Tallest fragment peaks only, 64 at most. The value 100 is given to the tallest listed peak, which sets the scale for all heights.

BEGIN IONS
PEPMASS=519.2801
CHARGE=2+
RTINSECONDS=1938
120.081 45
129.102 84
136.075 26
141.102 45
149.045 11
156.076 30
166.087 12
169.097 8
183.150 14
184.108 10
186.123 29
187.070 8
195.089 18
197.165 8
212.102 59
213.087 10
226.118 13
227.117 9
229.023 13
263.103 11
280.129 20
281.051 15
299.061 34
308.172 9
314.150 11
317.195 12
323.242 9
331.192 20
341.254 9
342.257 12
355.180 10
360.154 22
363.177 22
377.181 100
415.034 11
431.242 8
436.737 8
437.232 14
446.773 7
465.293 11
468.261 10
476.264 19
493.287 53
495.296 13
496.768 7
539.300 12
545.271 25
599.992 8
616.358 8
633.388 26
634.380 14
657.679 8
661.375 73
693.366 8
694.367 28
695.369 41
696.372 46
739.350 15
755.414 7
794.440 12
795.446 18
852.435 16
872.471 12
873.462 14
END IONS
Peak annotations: immonium F 120.081, y(1) 166.087, b(1) 186.123, y(2)-NH3 263.103, y(2) 280.129, int IGH 308.172, b(6)^2+ 331.192, y(3)-NH3 360.154, int GHPA 363.177, y(3) 377.181, b(8)^2+ 436.737, a(4) 465.293, b(4)-NH3 476.264, b(4) 493.287, y(5) 545.271, b(6) 661.375, y(7) 739.350, y(8) 852.435, b(8) 872.471
Matches:
1. [+57.0215]-KIGHPAPNF (prob. 75%)
2. K[+57.0215]IGHPAPNF (prob. 10%)
Organism: Homo sapiens
Observed mass: 1036.546 Da

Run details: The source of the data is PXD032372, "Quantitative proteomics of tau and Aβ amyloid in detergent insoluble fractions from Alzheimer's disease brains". In terms of species, the sample is from Homo sapiens. Sample details: material: frontal cortex; clinical group: Alzheimer's disease. Proteolysis: Lys-N. Setup: Orbitrap Eclipse, HCD.